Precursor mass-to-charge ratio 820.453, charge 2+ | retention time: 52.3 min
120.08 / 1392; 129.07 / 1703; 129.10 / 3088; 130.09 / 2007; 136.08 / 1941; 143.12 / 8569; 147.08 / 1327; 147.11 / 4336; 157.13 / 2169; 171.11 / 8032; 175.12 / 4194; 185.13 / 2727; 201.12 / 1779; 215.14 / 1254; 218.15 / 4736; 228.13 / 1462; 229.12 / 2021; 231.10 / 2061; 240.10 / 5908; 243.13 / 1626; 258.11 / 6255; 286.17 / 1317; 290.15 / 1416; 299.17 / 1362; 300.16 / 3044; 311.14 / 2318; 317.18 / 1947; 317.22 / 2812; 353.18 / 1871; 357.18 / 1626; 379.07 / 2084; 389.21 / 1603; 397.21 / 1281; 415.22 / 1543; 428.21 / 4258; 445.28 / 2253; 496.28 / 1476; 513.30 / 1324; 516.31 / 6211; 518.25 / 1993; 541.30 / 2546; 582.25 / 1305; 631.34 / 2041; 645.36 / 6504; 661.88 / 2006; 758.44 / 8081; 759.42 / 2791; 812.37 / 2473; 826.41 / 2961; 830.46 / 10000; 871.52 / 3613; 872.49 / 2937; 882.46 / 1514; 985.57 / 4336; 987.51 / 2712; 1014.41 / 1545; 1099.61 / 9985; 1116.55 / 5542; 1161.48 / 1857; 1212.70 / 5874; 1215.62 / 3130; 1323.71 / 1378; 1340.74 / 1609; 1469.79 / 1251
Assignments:
147.11 → y1 +K
218.15 → y2 +A
317.22 → y3 +V
445.28 → y4 +Q
516.31 → y5 +A
645.36 → y6 +E
758.44 → y7 +L
871.52 → y8 +L
985.57 → y9 +N
1099.61 → y10 +N
1212.70 → y11 +L
1340.74 → y12 +Q
1469.79 → y13 +E
171.11 → b2 +AV
300.16 → b3 +E
541.30 → b5 +QL
882.46 → b8 +NNL
129.10 → y1-H2O
130.09 → y1-NH3
201.12 → y2-NH3
661.88 → y12-H2O(2+)
143.12 → a2
215.14 → int. LE-CO
228.13 → int. LN
229.12 → int. VE
240.10 → int. EQ-H2O
243.13 → int. LE
258.11 → int. EQ
299.17 → int. AQV
357.18 → int. VEQ
Proposed sequence: AVEQLNNLLEAQVAK
Match confidence: near certain
Modifications: none
Chemical formula: C71H122N20O24
Theoretical neutral mass: 1638.8941 Da
From protein: KASH domain-containing protein (PSYICH_LOCUS12718, A0A9P0D983)
Position in protein: 854-868
Neutral mass: 1638.891 Da

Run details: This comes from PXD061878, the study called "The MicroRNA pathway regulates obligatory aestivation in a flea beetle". The biological material was derived from Psylliodes chrysocephalus. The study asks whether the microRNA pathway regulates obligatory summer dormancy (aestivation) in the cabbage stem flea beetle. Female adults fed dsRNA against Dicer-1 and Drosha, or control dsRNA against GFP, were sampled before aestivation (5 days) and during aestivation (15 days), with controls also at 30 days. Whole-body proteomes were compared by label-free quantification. Recorded for this sample: material: whole body, adult females (pool of 4). Cleaved with trypsin. How were the spectra acquired? On Q Exactive, using HCD.